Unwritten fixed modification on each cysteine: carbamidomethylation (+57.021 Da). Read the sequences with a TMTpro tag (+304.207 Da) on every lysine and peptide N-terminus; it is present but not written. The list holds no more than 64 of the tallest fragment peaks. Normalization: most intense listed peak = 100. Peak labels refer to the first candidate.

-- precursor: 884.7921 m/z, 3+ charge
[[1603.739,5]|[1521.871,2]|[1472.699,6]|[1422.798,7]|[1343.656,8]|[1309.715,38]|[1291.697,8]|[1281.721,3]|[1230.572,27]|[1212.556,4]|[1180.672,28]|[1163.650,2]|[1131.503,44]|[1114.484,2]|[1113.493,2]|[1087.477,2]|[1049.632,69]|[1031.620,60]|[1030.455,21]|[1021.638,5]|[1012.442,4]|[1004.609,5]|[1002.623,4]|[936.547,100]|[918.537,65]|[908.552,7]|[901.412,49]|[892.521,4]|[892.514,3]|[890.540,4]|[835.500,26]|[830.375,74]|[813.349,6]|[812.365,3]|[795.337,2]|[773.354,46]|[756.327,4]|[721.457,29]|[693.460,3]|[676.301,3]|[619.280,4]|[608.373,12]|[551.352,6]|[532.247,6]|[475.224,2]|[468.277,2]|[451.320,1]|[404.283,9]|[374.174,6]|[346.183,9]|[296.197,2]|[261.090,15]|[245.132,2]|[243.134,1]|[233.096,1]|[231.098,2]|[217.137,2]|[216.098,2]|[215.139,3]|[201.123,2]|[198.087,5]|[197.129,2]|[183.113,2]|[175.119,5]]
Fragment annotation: y1+ +R = 175.119; y3+ +GN = 346.183; y4+ +E = 475.224; y5+ +G = 532.247; y6+ +S = 619.280; y7+ +G = 676.301; y8+ +P = 773.354; y9+ +G = 830.375; y10+ +A = 901.412; y11+ +E = 1030.455; y12+ +T = 1131.503; y13+ +V = 1230.572; y14+ +I = 1343.656; y15+ +E = 1472.699; y16+ +M = 1603.739; b1+ +V = 404.283; b2+ +F = 551.352; b3+ +G = 608.373; b4+ +L = 721.457; b5+ +N = 835.500; b6+ +T = 936.547; b7+ +L = 1049.632; b8+ +M = 1180.672; b9+ +E = 1309.715; b10+ +I = 1422.798; b11+ +V = 1521.871; y8-NH3+ = 756.327; y9-H2O+ = 812.365; y9-NH3+ = 813.349; y11-H2O+ = 1012.442; y12-H2O+ = 1113.493; y12-NH3+ = 1114.484; y13-H2O+ = 1212.556; b6-H2O+ = 918.537; b7-H2O+ = 1031.620; b8-NH3+ = 1163.650; b9-H2O+ = 1291.697; a4+ = 693.460; a6+ = 908.552; a7+ = 1021.638; a9+ = 1281.721; internal-VT-H2O = 183.113; internal-TL-H2O = 197.129; internal-NT-H2O = 198.087; internal-VT = 201.123; internal-TL = 215.139; internal-NT = 216.098; internal-LM-CO = 217.137; internal-TE = 231.098; internal-ME-CO = 233.096; internal-EI = 243.134; internal-LM = 245.132; internal-ME = 261.090; internal-LME = 374.174
Interpretation: VFGLNTLMEIVTEAGPGSGEGNR
Reliability: almost certain
Alternative assignments: -
Theoretical neutral mass: 2651.3550 Da | Mass error: -0.2 ppm | Intensity explained: 97% | Cleavages seen: 21 of 22 | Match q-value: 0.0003 | From protein: MAP kinase-activating death domain protein (Madd, A0A0G2KA27) | Order not shown by the fragments: G21-N22

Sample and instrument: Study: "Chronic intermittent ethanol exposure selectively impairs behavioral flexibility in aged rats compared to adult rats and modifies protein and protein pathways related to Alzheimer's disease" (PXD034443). Sample: Rattus norvegicus. Conditions of this sample: material: hippocampus; time: aged (70 weeks old at start); tmt mix: ethanol gavage and water gavage rats; fraction: 15. Digestion enzyme: trypsin. The mass spectrometer was Q Exactive HF.